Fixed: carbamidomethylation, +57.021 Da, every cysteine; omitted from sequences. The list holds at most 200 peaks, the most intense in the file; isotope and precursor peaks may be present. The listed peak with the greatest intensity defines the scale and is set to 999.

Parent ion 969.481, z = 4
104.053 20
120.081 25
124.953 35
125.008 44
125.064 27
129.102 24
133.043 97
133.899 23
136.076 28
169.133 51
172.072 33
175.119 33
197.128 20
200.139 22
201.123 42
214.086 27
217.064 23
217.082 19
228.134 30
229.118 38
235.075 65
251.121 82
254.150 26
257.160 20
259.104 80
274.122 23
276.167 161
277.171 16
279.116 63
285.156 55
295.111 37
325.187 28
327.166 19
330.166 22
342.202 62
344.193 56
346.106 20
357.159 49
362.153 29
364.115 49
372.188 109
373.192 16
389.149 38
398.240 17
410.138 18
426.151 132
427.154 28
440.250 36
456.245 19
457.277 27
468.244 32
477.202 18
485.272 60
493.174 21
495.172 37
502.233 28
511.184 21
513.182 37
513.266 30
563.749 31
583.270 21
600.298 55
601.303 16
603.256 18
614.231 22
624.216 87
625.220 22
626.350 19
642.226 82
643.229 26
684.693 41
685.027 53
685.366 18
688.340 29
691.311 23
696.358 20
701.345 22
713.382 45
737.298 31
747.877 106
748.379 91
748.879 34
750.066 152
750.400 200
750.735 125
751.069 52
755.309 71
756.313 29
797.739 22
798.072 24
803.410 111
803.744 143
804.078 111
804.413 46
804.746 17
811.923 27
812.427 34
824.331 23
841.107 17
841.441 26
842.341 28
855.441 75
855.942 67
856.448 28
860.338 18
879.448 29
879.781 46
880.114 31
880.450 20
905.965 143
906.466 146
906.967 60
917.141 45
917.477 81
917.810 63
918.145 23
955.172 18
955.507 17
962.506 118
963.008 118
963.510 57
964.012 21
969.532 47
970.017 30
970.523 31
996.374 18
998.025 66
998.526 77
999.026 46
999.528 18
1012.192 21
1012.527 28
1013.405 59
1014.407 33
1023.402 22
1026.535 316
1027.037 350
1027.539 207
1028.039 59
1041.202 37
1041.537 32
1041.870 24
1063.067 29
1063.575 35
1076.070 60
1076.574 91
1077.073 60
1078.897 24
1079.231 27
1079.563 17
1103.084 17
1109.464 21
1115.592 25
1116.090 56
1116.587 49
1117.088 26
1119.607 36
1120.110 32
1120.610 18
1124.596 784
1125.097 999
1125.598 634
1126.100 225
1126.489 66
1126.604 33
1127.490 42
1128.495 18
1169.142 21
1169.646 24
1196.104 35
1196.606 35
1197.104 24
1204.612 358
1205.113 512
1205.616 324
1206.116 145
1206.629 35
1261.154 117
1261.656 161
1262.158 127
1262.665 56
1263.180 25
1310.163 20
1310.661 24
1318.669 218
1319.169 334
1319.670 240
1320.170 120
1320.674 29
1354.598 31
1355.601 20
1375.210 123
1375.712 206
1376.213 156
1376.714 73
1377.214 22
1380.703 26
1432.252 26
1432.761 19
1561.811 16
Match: M[Oxidation]FMSELSGNIIDICPVGALTSKPYAFTARPWETR (80%); MFM[Oxidation]SELSGNIIDICPVGALTSKPYAFTARPWETR (15%)
Source protein: NADH-ubiquinone oxidoreductase 75 kDa subunit, mitochondrial (NDUFS1, P28331); Position in protein: 213-246; Organism: Homo sapiens; Measured neutral mass: 3873.895 Da
Fragment annotation under the best match:
m/z 175.12: y(1) +R
m/z 276.17: y(2) +T
m/z 688.34: y(5) +PWE
m/z 747.88: y(12) 2+
m/z 811.92: y(13) 2+ +K
m/z 855.44: y(14) 2+ +S
m/z 905.97: y(15) 2+ +T
m/z 962.51: y(16) 2+ +L
m/z 998.03: y(17) 2+ +A
m/z 1026.54: y(18) 2+ +G
m/z 684.69: y(18) 3+
m/z 1076.07: y(19) 2+ +V
m/z 1124.60: y(20) 2+ +P
m/z 750.07: y(20) 3+
m/z 1204.61: y(21) 2+ +C
m/z 803.41: y(21) 3+
m/z 1261.15: y(22) 2+ +I
m/z 841.11: y(22) 3+
m/z 1318.67: y(23) 2+ +D
m/z 879.45: y(23) 3+
m/z 1375.21: y(24) 2+ +I
m/z 917.14: y(24) 3+
m/z 295.11: b(2) +M[Oxidation]F
m/z 426.15: b(3) +M
m/z 513.18: b(4) +S
m/z 642.23: b(5) +E
m/z 755.31: b(6) +L
m/z 842.34: b(7) +S
m/z 1013.41: b(9) +GN
m/z 1126.49: b(10) +I
m/z 1354.60: b(12) +ID
m/z 1115.59: y(20)-H2O 2+
m/z 1116.09: y(20)-NH3 2+
m/z 1196.10: y(21)-NH3 2+
m/z 1310.16: y(23)-NH3 2+
m/z 362.15: b(3)-CH4SO
m/z 495.17: b(4)-H2O
m/z 624.22: b(5)-H2O
m/z 691.31: b(6)-CH4SO
m/z 737.30: b(6)-H2O
m/z 824.33: b(7)-H2O
m/z 996.37: b(9)-NH3
m/z 1109.46: b(10)-NH3
m/z 614.23: a(5)
m/z 169.13: int(PV-CO)
m/z 172.07: int(GN)
m/z 197.13: int(PV)
m/z 200.14: int(NI-CO)
m/z 201.12: int(LS)
m/z 217.08: int(SE)
m/z 228.13: int(NI)
m/z 229.12: int(ID)
m/z 251.12: int(FM-CO)
m/z 254.15: int(PVG)
m/z 259.10: int(SGN)
m/z 274.12: int(IC)
m/z 279.12: int(FM)
m/z 285.16: int(GNI)
m/z 325.19: int(PVGA)
m/z 330.17: int(SEL)
m/z 342.20: int(IID)
m/z 357.16: int(CPV)
m/z 372.19: int(LSGN)
m/z 389.15: int(DIC)
m/z 398.24: int(GNII)
m/z 456.25: int(NIID)
m/z 502.23: int(IDIC)
m/z 104.05: immonium M
m/z 120.08: immonium F
m/z 133.04: immonium C(cam)
m/z 136.08: immonium Y
m/z 277.17: y(2) 13C
m/z 373.19: int(LSGN) 13C
m/z 427.15: b(3) 13C
m/z 625.22: b(5)-H2O 13C
m/z 643.23: b(5) 13C
m/z 685.03: y(18) 3+ 13C
m/z 685.37: y(18) 3+ 13C2
m/z 748.38: y(12) 2+ 13C
m/z 748.88: y(12) 2+ 13C2
m/z 750.40: y(20) 3+ 13C
m/z 750.74: y(20) 3+ 13C2
m/z 751.07: y(20) 3+ 13C3
m/z 756.31: b(6) 13C
m/z 803.74: y(21) 3+ 13C
m/z 804.08: y(21) 3+ 13C2
m/z 804.41: y(21) 3+ 13C3
m/z 812.43: y(13) 2+ 13C
m/z 841.44: y(22) 3+ 13C
m/z 855.94: y(14) 2+ 13C
m/z 856.45: y(14) 2+ 13C2
m/z 879.78: y(23) 3+ 13C
m/z 880.11: y(23) 3+ 13C2
m/z 880.45: y(23) 3+ 13C3
m/z 906.47: y(15) 2+ 13C
m/z 906.97: y(15) 2+ 13C2
m/z 917.48: y(24) 3+ 13C
m/z 917.81: y(24) 3+ 13C2
m/z 918.15: y(24) 3+ 13C3
m/z 963.01: y(16) 2+ 13C
m/z 963.51: y(16) 2+ 13C2
m/z 964.01: y(16) 2+ 13C3
m/z 998.53: y(17) 2+ 13C
m/z 999.03: y(17) 2+ 13C2
m/z 999.53: y(17) 2+ 13C3
m/z 1014.41: b(9) 13C
m/z 1027.04: y(18) 2+ 13C
m/z 1027.54: y(18) 2+ 13C2
m/z 1028.04: y(18) 2+ 13C3
m/z 1076.57: y(19) 2+ 13C
m/z 1077.07: y(19) 2+ 13C2
m/z 1116.59: y(20)-NH3 2+ 13C
m/z 1117.09: y(20)-NH3 2+ 13C2
m/z 1125.10: y(20) 2+ 13C
m/z 1125.60: y(20) 2+ 13C2
m/z 1126.10: y(20) 2+ 13C3
m/z 1127.49: b(10) 13C
m/z 1128.50: b(10) 13C2
m/z 1196.61: y(21)-NH3 2+ 13C
m/z 1197.10: y(21)-NH3 2+ 13C2
m/z 1205.11: y(21) 2+ 13C
m/z 1205.62: y(21) 2+ 13C2
m/z 1206.12: y(21) 2+ 13C3
m/z 1261.66: y(22) 2+ 13C
m/z 1262.16: y(22) 2+ 13C2
m/z 1262.67: y(22) 2+ 13C3
m/z 1310.66: y(23)-NH3 2+ 13C
m/z 1319.17: y(23) 2+ 13C
m/z 1319.67: y(23) 2+ 13C2
m/z 1320.17: y(23) 2+ 13C3
m/z 1355.60: b(12) 13C
m/z 1375.71: y(24) 2+ 13C
m/z 1376.21: y(24) 2+ 13C2
m/z 1376.71: y(24) 2+ 13C3

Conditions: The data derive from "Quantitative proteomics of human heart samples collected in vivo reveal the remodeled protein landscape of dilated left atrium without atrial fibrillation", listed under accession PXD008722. Sample source (organism): Homo sapiens. Conditions of this sample: material: right atrium biopsy; clinical group: mitral valve regurgitation; fraction: 6. The proteins had been digested by trypsin. Mass spectrometer: Q Exactive. Fragmentation method: HCD.